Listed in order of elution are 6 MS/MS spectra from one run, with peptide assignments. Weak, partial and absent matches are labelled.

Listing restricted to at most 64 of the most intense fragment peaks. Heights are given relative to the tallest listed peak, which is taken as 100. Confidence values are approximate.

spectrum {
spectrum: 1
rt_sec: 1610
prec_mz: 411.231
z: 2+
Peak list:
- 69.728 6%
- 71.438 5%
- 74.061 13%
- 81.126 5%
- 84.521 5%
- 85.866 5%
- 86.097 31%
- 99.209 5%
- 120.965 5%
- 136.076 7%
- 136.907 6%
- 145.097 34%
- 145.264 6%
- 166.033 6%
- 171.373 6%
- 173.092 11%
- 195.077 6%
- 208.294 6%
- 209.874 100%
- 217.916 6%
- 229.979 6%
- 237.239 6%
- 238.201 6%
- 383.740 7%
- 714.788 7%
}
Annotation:
b(2) +TA: 173.092
a(1): 74.061
a(2): 145.097
imm L/I: 86.097
Matches: {"TAITM(ox)LR": "60%", "another sequence or form": "40%"}

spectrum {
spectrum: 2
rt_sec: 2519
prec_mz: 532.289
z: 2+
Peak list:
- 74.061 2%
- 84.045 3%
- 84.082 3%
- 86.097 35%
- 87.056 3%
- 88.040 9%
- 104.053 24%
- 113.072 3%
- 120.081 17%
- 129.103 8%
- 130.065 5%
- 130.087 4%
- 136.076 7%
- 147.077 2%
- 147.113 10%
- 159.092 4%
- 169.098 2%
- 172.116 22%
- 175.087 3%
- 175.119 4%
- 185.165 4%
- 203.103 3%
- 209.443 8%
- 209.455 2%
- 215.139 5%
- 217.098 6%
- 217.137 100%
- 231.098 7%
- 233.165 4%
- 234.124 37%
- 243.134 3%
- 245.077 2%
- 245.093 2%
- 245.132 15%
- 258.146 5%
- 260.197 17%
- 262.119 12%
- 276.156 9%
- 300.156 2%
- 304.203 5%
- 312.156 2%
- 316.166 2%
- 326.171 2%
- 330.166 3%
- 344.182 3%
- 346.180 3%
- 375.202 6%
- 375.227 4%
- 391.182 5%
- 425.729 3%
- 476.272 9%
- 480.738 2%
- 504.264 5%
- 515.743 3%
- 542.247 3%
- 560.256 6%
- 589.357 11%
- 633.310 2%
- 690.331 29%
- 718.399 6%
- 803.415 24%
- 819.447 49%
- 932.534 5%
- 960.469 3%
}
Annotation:
y(1) +K: 147.113
y(2) +L: 260.197
y(3) +D: 375.227
y(4) +T: 476.272
y(5) +L: 589.357
y(6) +E: 718.399
y(7) +T: 819.447
y(8) +I: 932.534
b(2) +MI: 245.132
b(3) +T: 346.180
y(1)-H2O: 129.103
y(1)-NH3: 130.087
a(2): 217.137
TE-CO internal: 203.103
IT internal: 215.139
TE internal: 231.098
EL internal: 243.134
LTD-H2O internal: 312.156
ITE-H2O internal: 326.171
LTD internal: 330.166
ITE internal: 344.182
imm T: 74.061
imm E-H2O: 84.045
imm K-NH3: 84.082
imm L/I: 86.097
imm D: 88.040
imm M: 104.053
Matches: {"MITELTDLK": "99%"}
Monoisotopic mass: 1062.5631 Da
Backbone bonds with an ion: 8 of 8
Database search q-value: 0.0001
Taxon: Synechocystis sp.
Probably co-isolated: NFLGELDEK, charge 2, m/z 532.77; its peaks: b(2) 262.119, y(2) 276.156, b(3) 375.202, y(3) 391.182, y(4) 504.264, y(5) 633.310, y(6) 690.331, y(7) 803.415

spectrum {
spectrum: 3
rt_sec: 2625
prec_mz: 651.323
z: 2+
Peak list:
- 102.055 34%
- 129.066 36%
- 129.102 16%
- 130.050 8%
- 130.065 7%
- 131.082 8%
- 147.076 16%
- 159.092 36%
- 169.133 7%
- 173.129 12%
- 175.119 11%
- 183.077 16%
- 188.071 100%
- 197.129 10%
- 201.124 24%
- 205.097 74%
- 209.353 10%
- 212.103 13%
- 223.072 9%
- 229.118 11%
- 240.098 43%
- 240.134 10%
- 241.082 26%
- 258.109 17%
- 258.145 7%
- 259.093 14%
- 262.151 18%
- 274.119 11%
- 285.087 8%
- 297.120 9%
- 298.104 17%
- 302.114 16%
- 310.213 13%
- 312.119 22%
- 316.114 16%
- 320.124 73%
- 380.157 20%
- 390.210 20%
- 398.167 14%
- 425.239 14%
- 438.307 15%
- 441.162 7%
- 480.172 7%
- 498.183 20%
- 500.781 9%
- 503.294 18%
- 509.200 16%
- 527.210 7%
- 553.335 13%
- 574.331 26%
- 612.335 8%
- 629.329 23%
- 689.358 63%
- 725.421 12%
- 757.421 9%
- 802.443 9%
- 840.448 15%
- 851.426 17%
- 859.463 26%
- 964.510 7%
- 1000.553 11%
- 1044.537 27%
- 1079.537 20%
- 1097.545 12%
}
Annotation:
y(1) +W: 205.097
y(2) +D: 320.124
y(5) +PVL: 629.329
y(6) +K: 757.421
y(9) +GTE: 1044.537
b(2) +EQ: 258.109
b(10): 1097.545
y(2)-H2O: 302.114
b(2)-H2O: 240.098
b(2)-NH3: 241.082
b(3)-H2O: 297.120
b(3)-NH3: 298.104
b(4)-H2O: 398.167
b(5)-H2O: 527.210
b(8)-H2O: 851.426
b(9)-H2O: 964.510
b(10)-H2O: 1079.537
a(1): 102.055
PVL internal: 310.213
PVLD internal: 425.239
KPVL internal: 438.307
imm W: 159.092
Matches: {"EQGTEKPVLDW": "99%"}
Monoisotopic mass: 1300.6299 Da
Backbone bonds with an ion: 5 of 10
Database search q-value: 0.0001
Taxon: Synechocystis sp.

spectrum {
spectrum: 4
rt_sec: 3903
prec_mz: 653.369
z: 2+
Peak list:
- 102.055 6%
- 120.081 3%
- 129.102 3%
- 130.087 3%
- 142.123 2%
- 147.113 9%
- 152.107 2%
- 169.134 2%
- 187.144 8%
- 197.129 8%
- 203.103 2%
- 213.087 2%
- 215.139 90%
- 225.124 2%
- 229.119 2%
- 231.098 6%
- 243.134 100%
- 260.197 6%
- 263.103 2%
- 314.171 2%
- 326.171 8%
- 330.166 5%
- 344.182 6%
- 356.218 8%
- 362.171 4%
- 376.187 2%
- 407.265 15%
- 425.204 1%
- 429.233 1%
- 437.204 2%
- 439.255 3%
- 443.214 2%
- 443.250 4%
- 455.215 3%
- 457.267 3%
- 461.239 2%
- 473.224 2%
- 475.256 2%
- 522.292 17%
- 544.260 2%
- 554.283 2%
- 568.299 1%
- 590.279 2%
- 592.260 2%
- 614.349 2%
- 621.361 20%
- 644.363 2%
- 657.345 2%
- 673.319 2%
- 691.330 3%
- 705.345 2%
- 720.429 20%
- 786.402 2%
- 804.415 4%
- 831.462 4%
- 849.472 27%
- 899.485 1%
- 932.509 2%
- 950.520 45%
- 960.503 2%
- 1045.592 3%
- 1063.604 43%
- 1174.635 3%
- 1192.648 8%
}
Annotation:
y(1) +K: 147.113
y(2) +L: 260.197
y(3) +F: 407.265
y(4) +D: 522.292
y(5) +V: 621.361
y(6) +V: 720.429
y(7) +E: 849.472
y(8) +T: 950.520
y(9) +L: 1063.604
y(10) +E: 1192.648
b(2) +LE: 243.134
b(3) +L: 356.218
b(4) +T: 457.267
y(1)-H2O: 129.102
y(1)-NH3: 130.087
y(7)-H2O: 831.462
y(8)-H2O: 932.509
y(9)-H2O: 1045.592
y(10)-H2O: 1174.635
b(2)-H2O: 225.124
b(4)-H2O: 439.255
b(5)-H2O: 568.299
a(2): 215.139
precursor-H2O++: 644.363
TE-CO internal: 203.103
TE-H2O internal: 213.087
EV internal: 229.119
TE internal: 231.098
DF internal: 263.103
VVD internal: 314.171
ELT-H2O internal: 326.171
TEV internal: 330.166
ELT internal: 344.182
VDF internal: 362.171
DFL internal: 376.187
TEVV internal: 429.233
EVVD internal: 443.214
LTEV internal: 443.250
VVDF internal: 461.239
ELTE internal: 473.224
VDFL internal: 475.256
imm E: 102.055
imm F: 120.081
Matches: {"LELTEVVDFLK": "99%"}
Monoisotopic mass: 1304.7228 Da
Backbone bonds with an ion: 10 of 10
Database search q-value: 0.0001
Taxon: Synechocystis sp.

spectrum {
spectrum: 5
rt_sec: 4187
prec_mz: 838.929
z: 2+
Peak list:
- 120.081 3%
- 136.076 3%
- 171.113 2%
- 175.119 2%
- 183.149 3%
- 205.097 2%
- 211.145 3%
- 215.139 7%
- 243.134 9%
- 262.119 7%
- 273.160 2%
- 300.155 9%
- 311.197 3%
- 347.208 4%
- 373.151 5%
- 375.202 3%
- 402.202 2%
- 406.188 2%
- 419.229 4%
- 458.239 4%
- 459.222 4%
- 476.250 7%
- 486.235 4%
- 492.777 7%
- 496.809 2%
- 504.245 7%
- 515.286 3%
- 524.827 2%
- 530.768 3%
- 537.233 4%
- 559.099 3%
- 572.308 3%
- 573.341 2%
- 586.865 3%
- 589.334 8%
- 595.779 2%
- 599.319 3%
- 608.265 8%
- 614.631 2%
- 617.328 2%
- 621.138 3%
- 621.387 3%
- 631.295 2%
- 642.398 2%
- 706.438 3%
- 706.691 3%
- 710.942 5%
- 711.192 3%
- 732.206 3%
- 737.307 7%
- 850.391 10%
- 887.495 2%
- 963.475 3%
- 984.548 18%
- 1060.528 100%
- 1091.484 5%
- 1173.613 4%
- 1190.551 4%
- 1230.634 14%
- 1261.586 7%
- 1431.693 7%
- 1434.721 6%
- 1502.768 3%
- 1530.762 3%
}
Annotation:
y(1) +R: 175.119
y(3) +AC(cam): 406.188
y(4) +M: 537.233
y(5) +A: 608.265
y(6) +E: 737.307
y(7) +L: 850.391
y(8) +I: 963.475
y(9) +P: 1060.528
y(9)++: 530.768
y(10) +L: 1173.613
y(11) +G: 1230.634
y(13) +GF: 1434.721
b(2) +LE: 243.134
b(3) +G: 300.155
b(5) +FG: 504.245
b(6) +L: 617.328
b(5)-H2O: 486.235
b(6)-H2O: 599.319
a(2): 215.139
a(5): 476.250
a(6): 589.334
GL internal: 171.113
LP-CO internal: 183.149
GF internal: 205.097
LP internal: 211.145
GFG internal: 262.119
GFGL internal: 375.202
imm F: 120.081
Matches: {"LEGFGLPILEAMAC(cam)R": "99%"}
Monoisotopic mass: 1675.8426 Da
Backbone bonds with an ion: 12 of 14
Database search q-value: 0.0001
Taxon: Synechocystis sp.

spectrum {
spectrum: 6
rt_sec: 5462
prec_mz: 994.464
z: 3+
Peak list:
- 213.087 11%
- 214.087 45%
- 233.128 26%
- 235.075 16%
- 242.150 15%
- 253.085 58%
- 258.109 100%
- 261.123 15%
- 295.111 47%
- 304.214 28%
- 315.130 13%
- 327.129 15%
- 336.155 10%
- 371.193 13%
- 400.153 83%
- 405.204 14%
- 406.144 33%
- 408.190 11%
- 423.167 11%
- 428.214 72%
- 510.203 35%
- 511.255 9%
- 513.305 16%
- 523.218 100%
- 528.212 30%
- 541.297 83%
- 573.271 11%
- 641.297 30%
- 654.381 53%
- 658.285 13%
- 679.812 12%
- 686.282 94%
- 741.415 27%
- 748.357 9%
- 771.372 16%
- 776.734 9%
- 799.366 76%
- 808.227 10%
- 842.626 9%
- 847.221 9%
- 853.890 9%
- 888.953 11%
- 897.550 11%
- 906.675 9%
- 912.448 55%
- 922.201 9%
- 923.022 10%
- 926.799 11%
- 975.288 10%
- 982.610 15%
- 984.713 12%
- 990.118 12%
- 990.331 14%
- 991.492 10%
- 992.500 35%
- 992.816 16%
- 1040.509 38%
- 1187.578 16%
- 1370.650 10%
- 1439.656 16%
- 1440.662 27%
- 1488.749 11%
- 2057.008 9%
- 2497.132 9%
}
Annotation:
y(2) +M(ox)S: 253.085
y(3) +F: 400.153
y(4) +Q: 528.212
y(5) +I: 641.297
y(11): 1439.656
b(3) +DAA: 258.109
b(4) +L: 371.193
b(5) +G: 428.214
b(6) +L: 541.297
b(7) +L: 654.381
b(8) +S: 741.415
b(14): 1370.650
y(2)-H2O: 235.075
y(3)-CH4SO: 336.155
y(4)-H2O: 510.203
a(6): 513.305
ALG internal: 242.150
ANE internal: 315.130
PYF internal: 408.190
QFM(ox) internal: 423.167
PYFD internal: 523.218
PYFDY internal: 686.282
PYFDYI internal: 799.366
y(11) iso1: 1440.662
Matches: {"DAALGLLSAEDANETAPYFDYIIQFM(ox)S": "90%"}
Monoisotopic mass: 2980.3688 Da
Backbone bonds with an ion: 12 of 26
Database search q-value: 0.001
Taxon: Synechocystis sp.

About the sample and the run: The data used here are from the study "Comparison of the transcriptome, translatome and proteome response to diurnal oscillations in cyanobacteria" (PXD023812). Taxonomy: Synechocystis sp. PCC 6803 substr. GT-I. The peptides come from proteins digested with trypsin. Spectra were recorded on Q Exactive HF using HCD fragmentation.